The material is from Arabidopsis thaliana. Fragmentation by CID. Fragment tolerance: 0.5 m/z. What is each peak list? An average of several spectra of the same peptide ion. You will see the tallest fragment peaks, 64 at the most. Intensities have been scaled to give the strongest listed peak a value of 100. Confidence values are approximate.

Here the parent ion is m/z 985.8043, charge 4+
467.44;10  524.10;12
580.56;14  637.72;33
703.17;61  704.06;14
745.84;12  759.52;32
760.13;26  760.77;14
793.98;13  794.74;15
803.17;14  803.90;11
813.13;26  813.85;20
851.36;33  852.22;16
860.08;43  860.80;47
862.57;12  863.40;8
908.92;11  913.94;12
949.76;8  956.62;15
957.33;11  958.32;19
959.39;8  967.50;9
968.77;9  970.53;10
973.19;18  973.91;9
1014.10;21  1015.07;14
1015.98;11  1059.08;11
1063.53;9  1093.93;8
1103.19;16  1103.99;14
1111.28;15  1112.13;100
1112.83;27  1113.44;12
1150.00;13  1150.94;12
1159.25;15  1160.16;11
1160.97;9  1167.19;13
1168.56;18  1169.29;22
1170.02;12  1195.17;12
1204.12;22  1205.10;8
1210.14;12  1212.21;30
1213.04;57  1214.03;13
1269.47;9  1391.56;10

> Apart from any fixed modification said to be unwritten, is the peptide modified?
Yes, it has an iTRAQ 8-plex tag on the N-terminus, carbamidomethylation on C2, an iTRAQ 8-plex tag on K26 and an iTRAQ 8-plex tag on K27.

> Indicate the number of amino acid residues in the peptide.
It has 27 residues.

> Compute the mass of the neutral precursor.
The expression (m/z − 1.00728) × 4 evaluates to 3939.188 Da.

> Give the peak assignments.
y9++	813.13
y12++	956.62
y13++	1014.10
y14++	1063.53
y15++	1112.13
y16++	1168.56
y17++	1212.21
y20++	1391.56
b5++	467.44
b6++	524.10
b7++	580.56
b8++	637.72
b9++	703.17
b10++	759.52
b12++	860.08
b13++	908.92
b14++	958.32
b4 or y10++	862.57

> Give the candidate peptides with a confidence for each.
[iTRAQ8plex]-YC[Carbamidomethyl]PHALINMISNPVNSTVPIAAEIFK[iTRAQ8plex]K[iTRAQ8plex]
Confidence in the match: almost certain

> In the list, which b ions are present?
b5, b6, b7, b8, b9, b10, b12, b13 and b14.